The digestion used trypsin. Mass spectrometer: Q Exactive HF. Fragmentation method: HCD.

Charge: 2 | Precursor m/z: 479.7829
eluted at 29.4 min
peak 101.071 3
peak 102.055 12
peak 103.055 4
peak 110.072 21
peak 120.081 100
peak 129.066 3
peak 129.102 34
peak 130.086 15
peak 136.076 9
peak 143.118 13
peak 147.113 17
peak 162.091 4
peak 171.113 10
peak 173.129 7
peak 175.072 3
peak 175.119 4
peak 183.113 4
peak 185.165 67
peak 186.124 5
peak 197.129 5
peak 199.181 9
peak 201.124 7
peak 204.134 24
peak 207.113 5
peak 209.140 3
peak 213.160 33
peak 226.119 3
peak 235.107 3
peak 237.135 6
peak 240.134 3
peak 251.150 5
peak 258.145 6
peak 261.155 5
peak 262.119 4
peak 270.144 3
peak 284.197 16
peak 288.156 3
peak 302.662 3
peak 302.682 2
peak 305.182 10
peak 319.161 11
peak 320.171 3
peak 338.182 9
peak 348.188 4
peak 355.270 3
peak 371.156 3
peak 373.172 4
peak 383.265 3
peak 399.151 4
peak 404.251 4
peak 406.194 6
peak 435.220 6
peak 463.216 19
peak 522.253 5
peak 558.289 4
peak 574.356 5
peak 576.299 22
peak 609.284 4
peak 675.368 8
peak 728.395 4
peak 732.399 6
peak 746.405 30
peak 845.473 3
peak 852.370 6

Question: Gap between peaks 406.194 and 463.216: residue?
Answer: Gap of 57.022 observed, consistent with residue mass 57.021 for glycine (G).

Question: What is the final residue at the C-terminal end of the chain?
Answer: K, lysine.

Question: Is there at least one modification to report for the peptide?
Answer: Reportable modification: yes; deamidation on N8.

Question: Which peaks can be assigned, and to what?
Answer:
147.113: y1 +K
204.134: y2 +G
319.161: y3 +N(+0.98)
406.194: y4 +S
463.216: y5 +G
576.299: y6 +L
675.368: y7 +V
746.405: y8 +A
845.473: y9 +V
213.160: b2 +IV
284.197: b3 +A
383.265: b4 +V
129.102: y1-H2O
130.086: y1-NH3
186.124: y2-H2O
558.289: y6-H2O
728.395: y8-H2O
185.165: a2
355.270: a4
143.118: VA-CO internal
171.113: VA internal
240.134: LGS-H2O internal
258.145: LGS internal
373.172: LGSN(+0.98) internal

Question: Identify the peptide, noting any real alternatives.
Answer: IVAVLGSN(+0.98)GK
How sure: almost certain
Also possible: none

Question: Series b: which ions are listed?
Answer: b2, b3 and b4.

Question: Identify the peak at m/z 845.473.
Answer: m/z 845.473 is y9: the last 9 residues (VAVLGSNGK), charge 1+.

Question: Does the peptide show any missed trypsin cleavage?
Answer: No missed cleavages.